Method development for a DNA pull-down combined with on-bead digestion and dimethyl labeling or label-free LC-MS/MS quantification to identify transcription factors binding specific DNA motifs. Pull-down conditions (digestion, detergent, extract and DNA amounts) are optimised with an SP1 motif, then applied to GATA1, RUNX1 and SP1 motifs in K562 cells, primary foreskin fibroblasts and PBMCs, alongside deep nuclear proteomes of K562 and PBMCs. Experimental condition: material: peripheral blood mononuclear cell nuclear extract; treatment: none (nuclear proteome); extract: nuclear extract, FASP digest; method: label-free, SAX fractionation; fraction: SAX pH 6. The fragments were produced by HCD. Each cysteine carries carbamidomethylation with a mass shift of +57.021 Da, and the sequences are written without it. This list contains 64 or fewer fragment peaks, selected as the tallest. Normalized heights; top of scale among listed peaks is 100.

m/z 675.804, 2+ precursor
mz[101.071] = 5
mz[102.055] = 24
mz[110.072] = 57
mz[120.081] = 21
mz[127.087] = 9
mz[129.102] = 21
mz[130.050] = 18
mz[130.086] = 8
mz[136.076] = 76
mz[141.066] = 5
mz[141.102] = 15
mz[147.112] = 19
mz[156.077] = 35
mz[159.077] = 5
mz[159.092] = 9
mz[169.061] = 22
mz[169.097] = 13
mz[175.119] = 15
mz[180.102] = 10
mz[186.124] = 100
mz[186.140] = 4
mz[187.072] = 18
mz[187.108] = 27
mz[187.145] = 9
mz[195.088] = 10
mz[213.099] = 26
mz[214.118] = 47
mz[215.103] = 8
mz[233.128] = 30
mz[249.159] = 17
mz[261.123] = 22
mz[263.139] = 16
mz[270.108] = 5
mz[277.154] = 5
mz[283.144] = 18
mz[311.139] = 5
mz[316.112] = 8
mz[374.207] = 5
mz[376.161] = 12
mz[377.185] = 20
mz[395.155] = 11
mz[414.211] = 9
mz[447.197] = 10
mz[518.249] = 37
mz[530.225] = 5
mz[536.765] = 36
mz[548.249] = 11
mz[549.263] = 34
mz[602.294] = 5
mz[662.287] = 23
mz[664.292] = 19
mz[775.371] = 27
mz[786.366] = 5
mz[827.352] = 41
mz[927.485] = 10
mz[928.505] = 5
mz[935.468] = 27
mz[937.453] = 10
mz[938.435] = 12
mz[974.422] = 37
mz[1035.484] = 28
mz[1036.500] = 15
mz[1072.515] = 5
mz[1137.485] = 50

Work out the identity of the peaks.
imm Y	136.076
imm H	110.072
y9++	518.249
y1	156.077
y9	1035.484
y7	775.371
y2	213.099
a1	102.055
y6	662.287
b2-H2O	169.061
b2	187.072
y8	938.435
y3	376.161
y5	548.249
b4-H2O	395.155
y2-H2O	195.088
y4	447.197
b3	316.112
internal-PYL	374.207
a2	159.077

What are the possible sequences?
EGEPYLNTAYGH, 0.99

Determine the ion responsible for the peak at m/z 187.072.
The signal at m/z 187.072 corresponds to b2, namely the first 2 residues (EG), charge 1+.